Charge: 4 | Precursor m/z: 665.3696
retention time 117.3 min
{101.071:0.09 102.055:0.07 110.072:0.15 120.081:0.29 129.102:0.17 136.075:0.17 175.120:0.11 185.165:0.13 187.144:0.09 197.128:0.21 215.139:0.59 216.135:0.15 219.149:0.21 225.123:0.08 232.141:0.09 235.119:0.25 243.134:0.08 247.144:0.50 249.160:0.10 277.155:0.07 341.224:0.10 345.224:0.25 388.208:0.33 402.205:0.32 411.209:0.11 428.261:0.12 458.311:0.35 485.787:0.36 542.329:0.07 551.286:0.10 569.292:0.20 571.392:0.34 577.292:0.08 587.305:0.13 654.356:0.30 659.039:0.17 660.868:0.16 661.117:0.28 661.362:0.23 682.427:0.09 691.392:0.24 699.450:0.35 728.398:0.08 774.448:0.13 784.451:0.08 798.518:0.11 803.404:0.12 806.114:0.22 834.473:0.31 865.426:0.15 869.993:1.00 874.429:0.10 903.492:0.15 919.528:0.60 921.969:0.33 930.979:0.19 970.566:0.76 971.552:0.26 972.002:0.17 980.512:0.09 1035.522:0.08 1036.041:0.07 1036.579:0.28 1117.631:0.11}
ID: ELSKEPHVATSPRDEALVQLLLGR
Reliability: secure
Modifications: none
Formula: C116H196N34O37
Calculated mass: 2657.4501 Da
Share of listed intensity explained: 62%
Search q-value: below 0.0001
Protein: Aminopeptidase NAALADL1 (Naaladl1, Q7M758)
Residues: 68-91
Species: Mus musculus
Residues the ladder does not order: E1-L2, S3-E5, T10-A16
Peak assignments: y1 at 175.12, y2 at 232.14, y3 at 345.22, y4 at 458.31, y5 at 571.39, y6 at 699.45, y7 at 798.52, y15^2 at 834.47, y16^2 at 869.99, y17^2 at 919.53, y18^3 at 659.04, y19^2 at 1036.58, y19^3 at 691.39, y22^3 at 806.11, b2 at 243.13, b5 at 587.31, b7^2 at 411.21, b16^2 at 874.43, b17^2 at 930.98, b18^2 at 980.51, y6-NH3 at 682.43, b2-H2O at 225.12, b5-H2O at 569.29, b7-H2O at 803.40, b7-H2O^2 at 402.21, b16-H2O^2 at 865.43, b17-H2O^2 at 921.97, b18-NH3^2 at 972.00, b19-H2O^2 at 1035.52, a1 at 102.06, a2 at 215.14, p-H2O^4 at 660.87, p-NH3^4 at 661.12, SK internal at 216.14, PH internal at 235.12, immonium Q at 101.07, immonium H at 110.07

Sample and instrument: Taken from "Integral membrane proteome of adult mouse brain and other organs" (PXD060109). Sampled organism(s): Mus musculus. Experimental condition: genotype: wild type; material: intestine; extract: integral membrane fraction (carbonate-extracted); time: adult. The digesting enzyme was trypsin.